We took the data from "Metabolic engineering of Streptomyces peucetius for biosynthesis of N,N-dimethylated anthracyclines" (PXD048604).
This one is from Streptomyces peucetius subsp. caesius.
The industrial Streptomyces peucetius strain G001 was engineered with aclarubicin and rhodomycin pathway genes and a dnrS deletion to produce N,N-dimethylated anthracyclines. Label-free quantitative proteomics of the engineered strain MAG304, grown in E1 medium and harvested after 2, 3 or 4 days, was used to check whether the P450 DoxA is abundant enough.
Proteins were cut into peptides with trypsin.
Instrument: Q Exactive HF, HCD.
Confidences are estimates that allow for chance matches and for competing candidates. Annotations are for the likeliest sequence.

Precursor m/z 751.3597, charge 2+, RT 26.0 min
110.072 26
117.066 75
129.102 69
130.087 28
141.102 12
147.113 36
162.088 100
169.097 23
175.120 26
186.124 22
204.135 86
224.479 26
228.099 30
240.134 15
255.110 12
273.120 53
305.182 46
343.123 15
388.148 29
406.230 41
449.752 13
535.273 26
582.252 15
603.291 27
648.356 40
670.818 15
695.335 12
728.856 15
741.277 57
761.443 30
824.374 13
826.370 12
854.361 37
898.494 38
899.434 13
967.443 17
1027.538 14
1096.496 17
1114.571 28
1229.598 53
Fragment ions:
y1 +K: 147.113
y2 +G: 204.135
y3 +T: 305.182
y4 +T: 406.230
y5 +E: 535.273
y6 +L: 648.356
y7 +L: 761.443
y8 +H: 898.494
y8(2+): 449.752
y9 +E: 1027.538
y10 +S: 1114.571
y11 +D: 1229.598
b2 +(carb)-TQ: 273.120
b3 +D: 388.148
b6 +SEH: 741.277
b7 +L: 854.361
b8 +L: 967.443
b9 +E: 1096.496
y1-18: 129.102
y1-17: 130.087
y2-18: 186.124
y12-17(2+): 670.818
b2-18: 255.110
a1: 117.066
a7: 826.370
imm(H): 110.072
Putative IDs:
  (carb)-TQDSEHLLETTGK: probable, 90%
Modified residues: carbamylation on the N-terminus
Elemental formula: C61H100N18O26
Theoretical neutral mass: 1500.7056 Da
Mass error: -0.5 ppm
Share of listed intensity explained: 73%
Bond coverage: 11 of 12
Protein match: Ketol-acid reductoisomerase (NADP(+)) (ilvC, A0ABY6IF96)
Location: 324-336
Order not fixed by the main ion series: T1-Q2